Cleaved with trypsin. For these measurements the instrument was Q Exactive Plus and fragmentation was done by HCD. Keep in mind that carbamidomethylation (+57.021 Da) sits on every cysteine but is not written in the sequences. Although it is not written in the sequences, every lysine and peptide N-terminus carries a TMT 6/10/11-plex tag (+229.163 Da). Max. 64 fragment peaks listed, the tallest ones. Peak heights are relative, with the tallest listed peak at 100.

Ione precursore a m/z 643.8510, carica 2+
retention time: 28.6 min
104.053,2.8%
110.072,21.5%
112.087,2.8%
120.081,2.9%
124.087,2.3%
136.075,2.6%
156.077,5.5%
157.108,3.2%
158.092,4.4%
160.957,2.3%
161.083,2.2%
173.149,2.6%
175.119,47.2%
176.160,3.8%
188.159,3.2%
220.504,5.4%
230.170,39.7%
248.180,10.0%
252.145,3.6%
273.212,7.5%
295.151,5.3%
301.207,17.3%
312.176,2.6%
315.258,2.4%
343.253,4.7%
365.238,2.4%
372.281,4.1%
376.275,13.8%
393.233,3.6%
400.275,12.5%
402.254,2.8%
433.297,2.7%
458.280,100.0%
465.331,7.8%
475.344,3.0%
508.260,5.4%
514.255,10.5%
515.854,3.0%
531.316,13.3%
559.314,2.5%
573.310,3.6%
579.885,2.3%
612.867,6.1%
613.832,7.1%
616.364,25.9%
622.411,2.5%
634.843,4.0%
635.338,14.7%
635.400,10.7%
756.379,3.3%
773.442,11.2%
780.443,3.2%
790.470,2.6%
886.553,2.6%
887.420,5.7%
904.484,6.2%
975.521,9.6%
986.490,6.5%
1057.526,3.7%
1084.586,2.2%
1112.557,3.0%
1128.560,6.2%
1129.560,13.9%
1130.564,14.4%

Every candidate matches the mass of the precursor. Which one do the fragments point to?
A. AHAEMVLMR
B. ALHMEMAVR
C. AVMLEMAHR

(C)

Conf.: near certain, 99%
Fragment assignments: 175.119 = y1; 312.176 = y2; 514.255 = y4; 756.379 = y6; 887.420 = y7; 986.490 = y8; 301.207 = b1; 400.275 = b2; 531.316 = b3; 773.442 = b5; 904.484 = b6; 975.521 = b7; 157.108 = y1-H2O; 158.092 = y1-NH3; 295.151 = y2-NH3; 273.212 = a1; 372.281 = a2; 634.843 = precursor-H2O^2; 635.338 = precursor-NH3^2; 104.053 = imm M; 110.072 = imm H; 112.087 = imm R-NH3; 230.170 = whole tag